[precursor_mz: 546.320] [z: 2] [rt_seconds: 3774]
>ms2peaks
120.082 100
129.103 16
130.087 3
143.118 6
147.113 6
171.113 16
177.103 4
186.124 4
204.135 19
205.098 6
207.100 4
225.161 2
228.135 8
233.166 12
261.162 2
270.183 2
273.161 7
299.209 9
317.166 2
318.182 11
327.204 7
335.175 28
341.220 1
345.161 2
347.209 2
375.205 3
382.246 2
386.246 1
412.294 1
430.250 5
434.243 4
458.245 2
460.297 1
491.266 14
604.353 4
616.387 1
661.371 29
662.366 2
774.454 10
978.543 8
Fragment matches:
- 120.082: imm F
- 129.103: y_1-H2O
- 130.087: y_1-NH3
- 143.118: a_2
- 147.113: y_1
- 171.113: b_2
- 177.103: internal GF-CO
- 186.124: y_2-H2O
- 204.135: y_2
- 205.098: internal GF
- 228.135: internal GLG
- 233.166: internal FI-CO
- 261.162: internal FI
- 270.183: internal LGV
- 317.166: y_3-H2O
- 318.182: b_3
- 327.204: internal GLGV
- 335.175: y_3
- 341.220: internal IGLG
- 345.161: internal GVMG
- 375.205: internal GFIG
- 434.243: y_4
- 491.266: y_5
- 604.353: y_6
- 661.371: y_7
- 774.454: y_8
- 978.543: y_10
Match: IGFIGLGVMGK (confident)
Elemental formula: C51H86N12O12S; Monoisotopic mass: 1090.6209 Da; Explained intensity: 89%; Bond coverage: 10 of 10; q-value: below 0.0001; Protein match: NAD(P)-dependent oxidoreductase (ykwC, A0A0B7GUF0); Observed mass: 1090.625 Da; Residues whose order the peaks leave open: none

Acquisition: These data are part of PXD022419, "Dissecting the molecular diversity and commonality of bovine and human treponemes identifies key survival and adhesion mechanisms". Recorded for this sample: material: cell pellet. The peptides come from proteins digested with trypsin. Which instrument? Q Exactive.